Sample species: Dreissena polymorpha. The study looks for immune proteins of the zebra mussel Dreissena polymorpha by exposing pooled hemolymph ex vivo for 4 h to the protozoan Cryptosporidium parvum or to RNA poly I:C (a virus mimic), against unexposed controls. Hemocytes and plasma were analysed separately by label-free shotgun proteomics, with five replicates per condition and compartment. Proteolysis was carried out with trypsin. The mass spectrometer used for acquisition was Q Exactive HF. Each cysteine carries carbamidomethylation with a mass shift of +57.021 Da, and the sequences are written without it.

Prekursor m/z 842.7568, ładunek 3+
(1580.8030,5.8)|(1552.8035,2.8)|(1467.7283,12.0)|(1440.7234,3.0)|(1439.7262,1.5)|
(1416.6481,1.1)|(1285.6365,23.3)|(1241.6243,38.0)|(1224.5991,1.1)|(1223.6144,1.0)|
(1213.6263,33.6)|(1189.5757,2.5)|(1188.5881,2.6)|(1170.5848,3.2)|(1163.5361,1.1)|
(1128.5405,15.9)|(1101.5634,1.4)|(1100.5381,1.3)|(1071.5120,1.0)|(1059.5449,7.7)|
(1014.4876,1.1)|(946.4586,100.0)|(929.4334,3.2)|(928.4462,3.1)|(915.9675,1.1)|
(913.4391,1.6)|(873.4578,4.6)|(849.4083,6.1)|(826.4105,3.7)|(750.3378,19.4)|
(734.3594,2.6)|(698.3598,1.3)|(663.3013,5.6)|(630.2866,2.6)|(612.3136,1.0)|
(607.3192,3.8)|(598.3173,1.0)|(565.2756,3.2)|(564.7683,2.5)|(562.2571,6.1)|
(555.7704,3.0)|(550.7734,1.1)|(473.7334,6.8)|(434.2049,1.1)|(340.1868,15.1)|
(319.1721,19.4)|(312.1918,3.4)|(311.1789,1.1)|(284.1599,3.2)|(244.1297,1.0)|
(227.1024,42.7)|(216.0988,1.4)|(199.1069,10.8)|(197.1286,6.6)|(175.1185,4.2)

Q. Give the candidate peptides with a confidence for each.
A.
1) AGSGSGGRPVSTGGLPEIPVSTGADSGR, probability 99%

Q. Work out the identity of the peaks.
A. 175.1185 (y1 +R), 319.1721 (y3 +SG), 434.2049 (y4 +D), 562.2571 (y6 +GA), 663.3013 (y7 +T), 750.3378 (y8 +S), 849.4083 (y9 +V), 946.4586 (y10 +P), 473.7334 (y10++), 1059.5449 (y11 +I), 1188.5881 (y12 +E), 1285.6365 (y13 +P), 216.0988 (b3 +AGS), 630.2866 (b8), 826.4105 (b10 +PV), 913.4391 (b11 +S), 1014.4876 (b12 +T), 1071.5120 (b13 +G), 1128.5405 (b14 +G), 564.7683 (b14++), 1241.6243 (b15 +L), 1467.7283 (b17 +PE), 734.3594 (b17++), 1580.8030 (b18 +I), 928.4462 (y10-H2O), 929.4334 (y10-NH3), 1170.5848 (y12-H2O), 555.7704 (b14-H2O++), 1223.6144 (b15-H2O), 1224.5991 (b15-NH3), 612.3136 (b15-H2O++), 1100.5381 (a14), 1213.6263 (a15), 1439.7262 (a17), 1552.8035 (a18), 197.1286 (int PV), 199.1069 (int PE-CO), 227.1024 (int PE), 284.1599 (int PVS), 340.1868 (int LPE)

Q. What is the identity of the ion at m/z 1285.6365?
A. m/z 1285.6365: y13, the last 13 residues (PEIPVSTGADSGR), charge 1+.